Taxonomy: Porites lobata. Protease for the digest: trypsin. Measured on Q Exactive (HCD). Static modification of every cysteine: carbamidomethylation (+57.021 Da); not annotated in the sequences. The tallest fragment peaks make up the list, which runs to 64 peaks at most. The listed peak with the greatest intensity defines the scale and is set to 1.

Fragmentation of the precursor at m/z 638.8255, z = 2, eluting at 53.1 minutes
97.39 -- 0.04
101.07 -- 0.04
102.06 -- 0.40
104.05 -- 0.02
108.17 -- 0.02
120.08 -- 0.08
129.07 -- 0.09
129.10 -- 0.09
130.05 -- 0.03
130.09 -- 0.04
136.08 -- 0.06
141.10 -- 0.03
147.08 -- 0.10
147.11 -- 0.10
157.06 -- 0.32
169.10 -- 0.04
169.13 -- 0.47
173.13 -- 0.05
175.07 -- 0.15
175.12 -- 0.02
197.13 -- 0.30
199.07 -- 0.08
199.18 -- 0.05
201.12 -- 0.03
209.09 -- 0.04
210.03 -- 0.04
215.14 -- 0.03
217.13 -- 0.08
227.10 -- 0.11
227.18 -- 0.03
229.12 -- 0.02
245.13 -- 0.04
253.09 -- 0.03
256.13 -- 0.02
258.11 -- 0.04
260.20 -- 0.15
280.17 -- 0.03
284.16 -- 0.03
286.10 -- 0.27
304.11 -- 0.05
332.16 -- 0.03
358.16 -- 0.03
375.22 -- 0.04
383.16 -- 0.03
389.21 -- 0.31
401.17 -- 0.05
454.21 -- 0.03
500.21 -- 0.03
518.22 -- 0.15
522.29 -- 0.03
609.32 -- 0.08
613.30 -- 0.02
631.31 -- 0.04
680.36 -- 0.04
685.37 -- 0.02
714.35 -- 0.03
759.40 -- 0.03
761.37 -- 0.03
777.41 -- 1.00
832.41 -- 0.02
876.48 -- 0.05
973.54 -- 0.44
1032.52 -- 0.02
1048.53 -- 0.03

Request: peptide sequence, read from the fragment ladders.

The precursor, m/z 638.8255 with charge state 2+, has neutral mass 1275.636 Da.

The y-ion series, read from the C-terminus, with a start of 19.018 (water plus a proton):
y1 147.11: +128.09 = K
y2 260.20: +113.09 = L/I
y3 375.22: +115.02 = D
y4 522.29: +147.07 = F
y5 609.32: +87.03 = S
y6 680.36: +71.04 = A
y7 777.41: +97.05 = P
y8 876.48: +99.07 = V
y9 973.54: +97.06 = P
Between the last y ion and the whole peptide (MH+): 303.10 = an unread stretch

b ladder from the N-terminus, baseline proton = 1.007:
b2 175.07: +174.06 = maybe S + S
b3 304.11: +129.04 = E
b4 401.17: +97.06 = P

That gives [174.06]EPVPASFDLK; these steps do not settle the rest. Read L as L or I.

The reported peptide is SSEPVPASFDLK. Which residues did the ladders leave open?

174.06 = SS (calculated 174.064)
Total: 1275.635 Da calculated, 1275.636 Da from the precursor.

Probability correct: 99%
Peak labels: immonium E at 102.06, immonium F at 120.08, y1-H2O at 129.10, y1-NH3 at 130.09, internal PA-CO at 141.10, a2 at 147.08, y1 at 147.11, b2-H2O at 157.06, internal PA at 169.10, internal PV-CO at 169.13, b2 at 175.07, internal PV at 197.13, internal DL-CO at 201.12, internal EP-H2O at 209.09, internal EP at 227.10, internal DL at 229.12, internal PAS at 256.13, y2 at 260.20, b3-H2O at 286.10, b3 at 304.11, y3 at 375.22, b4-H2O at 383.16, y7^2 at 389.21, b4 at 401.17, internal PASFD at 518.22, y4 at 522.29, y5 at 609.32, internal PASFDL at 631.31, y6 at 680.36, y7-H2O at 759.40, y7 at 777.41, y8 at 876.48, y9 at 973.54